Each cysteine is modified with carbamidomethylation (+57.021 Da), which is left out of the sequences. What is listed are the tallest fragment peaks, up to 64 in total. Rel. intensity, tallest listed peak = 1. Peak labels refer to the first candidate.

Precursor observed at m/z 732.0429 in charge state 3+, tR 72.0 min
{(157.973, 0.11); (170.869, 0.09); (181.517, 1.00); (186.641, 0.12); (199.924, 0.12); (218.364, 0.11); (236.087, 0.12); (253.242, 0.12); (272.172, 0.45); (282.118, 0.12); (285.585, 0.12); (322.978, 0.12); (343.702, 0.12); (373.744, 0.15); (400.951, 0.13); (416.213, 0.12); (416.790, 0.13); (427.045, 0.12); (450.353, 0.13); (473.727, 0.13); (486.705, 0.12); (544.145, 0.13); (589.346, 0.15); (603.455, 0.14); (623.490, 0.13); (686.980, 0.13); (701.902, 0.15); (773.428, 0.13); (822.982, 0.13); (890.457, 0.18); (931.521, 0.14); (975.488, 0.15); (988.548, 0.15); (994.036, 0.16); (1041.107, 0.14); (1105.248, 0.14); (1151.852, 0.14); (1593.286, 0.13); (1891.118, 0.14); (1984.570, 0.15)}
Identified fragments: 272.172 y2 +PR | 589.346 y5 +AFV | 343.702 y6(2+) +P | 773.428 y7 +S | 975.488 y9 +SD | 416.213 b4 | 931.521 b9 | 988.548 b10 +G
Sequences that fit:
1. SSQLFLLAAGSGSSDSPAFVPR (prob. 0.90)
Modifications: none
Theoretical neutral mass: 2193.1066 Da
Precursor error: +0.1 ppm
Intensity explained: 22%
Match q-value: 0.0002
Measured neutral mass: 2193.107 Da

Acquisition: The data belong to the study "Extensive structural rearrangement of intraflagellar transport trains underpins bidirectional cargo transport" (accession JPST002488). The sample comes from Chlamydomonas reinhardtii. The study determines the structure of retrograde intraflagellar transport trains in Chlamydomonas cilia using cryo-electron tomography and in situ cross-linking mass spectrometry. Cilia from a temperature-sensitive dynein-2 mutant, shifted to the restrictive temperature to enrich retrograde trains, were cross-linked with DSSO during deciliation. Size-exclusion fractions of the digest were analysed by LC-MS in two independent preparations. Sample conditions: strain: CC-4422 (dhc1b-3, mt+); genotype: dhc1b-3 temperature-sensitive dynein-2 heavy chain mutant; material: cilia; treatment: 34 °C for 10 hours, in situ DSSO cross-linking; medium: Tris-acetate-phosphate (TAP); extract: DSSO cross-linked peptides, size exclusion chromatography fraction; fraction: SEC C4. Enzymatic digestion was performed using trypsin. Source instrument: Orbitrap Eclipse.